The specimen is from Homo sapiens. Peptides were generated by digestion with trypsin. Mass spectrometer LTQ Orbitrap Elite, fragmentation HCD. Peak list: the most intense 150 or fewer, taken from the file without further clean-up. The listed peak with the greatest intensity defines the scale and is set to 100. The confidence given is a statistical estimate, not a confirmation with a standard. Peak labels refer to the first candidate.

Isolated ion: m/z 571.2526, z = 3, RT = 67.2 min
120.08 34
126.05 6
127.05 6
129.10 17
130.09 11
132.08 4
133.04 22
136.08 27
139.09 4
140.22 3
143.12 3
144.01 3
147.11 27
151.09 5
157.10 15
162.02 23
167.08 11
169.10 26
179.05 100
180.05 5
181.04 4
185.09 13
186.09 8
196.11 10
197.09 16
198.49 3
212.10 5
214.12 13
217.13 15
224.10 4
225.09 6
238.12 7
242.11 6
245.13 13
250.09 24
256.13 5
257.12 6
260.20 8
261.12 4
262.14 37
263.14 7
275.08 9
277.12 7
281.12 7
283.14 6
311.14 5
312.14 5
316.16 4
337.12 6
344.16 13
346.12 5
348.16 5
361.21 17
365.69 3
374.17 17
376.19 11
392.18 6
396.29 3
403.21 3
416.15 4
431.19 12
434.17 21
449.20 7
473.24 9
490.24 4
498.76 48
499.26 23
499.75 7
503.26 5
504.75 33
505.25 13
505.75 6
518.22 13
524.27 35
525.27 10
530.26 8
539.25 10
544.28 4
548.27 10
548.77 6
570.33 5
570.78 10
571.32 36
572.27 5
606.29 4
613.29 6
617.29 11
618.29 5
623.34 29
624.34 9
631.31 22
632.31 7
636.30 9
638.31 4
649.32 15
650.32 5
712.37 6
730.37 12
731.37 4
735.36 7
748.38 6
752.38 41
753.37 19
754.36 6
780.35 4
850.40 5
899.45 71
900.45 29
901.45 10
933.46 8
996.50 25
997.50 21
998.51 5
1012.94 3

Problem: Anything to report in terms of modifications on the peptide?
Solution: Affirmative: carbamidomethylation on C11 and carbamidomethylation on C16.

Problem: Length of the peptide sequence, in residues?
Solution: It contains 16 residues.

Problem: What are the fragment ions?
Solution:
mz,ion
133.04,immonium C(cam)
136.08,immonium Y
157.10,a2
167.08,b2-H2O
179.05,y1
180.05,y1 13C
185.09,b2
238.12,int PSA-H2O
250.09,y2
256.13,int PSA
257.12,int GQA
337.12,y3
346.12,int AC[+57.0215]N
348.16,b3
416.15,y4-H2O
431.19,b4-H2O
434.17,y4
449.20,b4
530.26,b5-H2O
548.27,b5
631.31,b6-H2O
632.31,b6-H2O 13C
649.32,b6
650.32,b6 13C
730.37,b7-H2O
748.38,b7
933.46,b9

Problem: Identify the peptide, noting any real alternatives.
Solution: SPYTVTVGQAC[+57.0215]NPSAC[+57.0215]
Confidence in the match: very high, 99%